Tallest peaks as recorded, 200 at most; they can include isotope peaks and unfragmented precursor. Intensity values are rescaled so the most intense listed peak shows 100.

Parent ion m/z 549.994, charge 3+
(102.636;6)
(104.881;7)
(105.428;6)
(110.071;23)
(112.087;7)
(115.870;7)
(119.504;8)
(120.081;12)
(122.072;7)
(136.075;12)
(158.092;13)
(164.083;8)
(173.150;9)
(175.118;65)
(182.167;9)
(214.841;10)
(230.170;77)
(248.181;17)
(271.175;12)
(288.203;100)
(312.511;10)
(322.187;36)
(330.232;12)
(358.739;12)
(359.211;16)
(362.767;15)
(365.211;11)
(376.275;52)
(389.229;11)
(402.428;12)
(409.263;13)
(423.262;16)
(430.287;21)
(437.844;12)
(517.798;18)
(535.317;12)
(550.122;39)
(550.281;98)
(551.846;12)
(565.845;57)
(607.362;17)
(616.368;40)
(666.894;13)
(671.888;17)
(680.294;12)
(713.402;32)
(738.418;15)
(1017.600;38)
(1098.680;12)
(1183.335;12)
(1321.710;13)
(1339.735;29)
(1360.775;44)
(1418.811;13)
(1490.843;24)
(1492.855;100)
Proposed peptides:
1. [+229.1629]-EK[+229.1629]ETALTELR (confidence 99%)
PTMs: a TMT 6/10/11-plex tag on the N-terminus and a TMT 6/10/11-plex tag on K2 | Calculated monoisotopic mass: 1646.9609 Da | Matched intensity: 40% | Backbone bonds with an ion: 8 of 9 | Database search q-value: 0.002 | Protein match: Pericentrin (PCNT, A0A8C0TBB4) | Species: Canis lupus | Observed mass: 1646.960 Da
Peak identities: y1 (175.118) | y2 (288.203) | b1 (359.211) | b2++ (358.739) | b3++ (423.262) | b5 (1017.600) | b6++ (565.845) | b7++ (616.368) | b8 (1360.775) | y1-NH3 (158.092) | y2-NH3 (271.175) | b7-H2O++ (607.362) | b8-H2O++ (671.888) | imm R-NH3 (112.087) | intact tag (230.170)

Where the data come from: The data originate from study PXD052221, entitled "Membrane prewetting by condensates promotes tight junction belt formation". Origin (species): Canis lupus familiaris. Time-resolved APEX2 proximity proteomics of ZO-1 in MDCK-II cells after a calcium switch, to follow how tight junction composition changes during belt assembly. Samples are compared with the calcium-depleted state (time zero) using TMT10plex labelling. The sample: strain: MDCK-II. Enzymatic digestion was performed using trypsin. Instrument for these spectra: Orbitrap Fusion Lumos.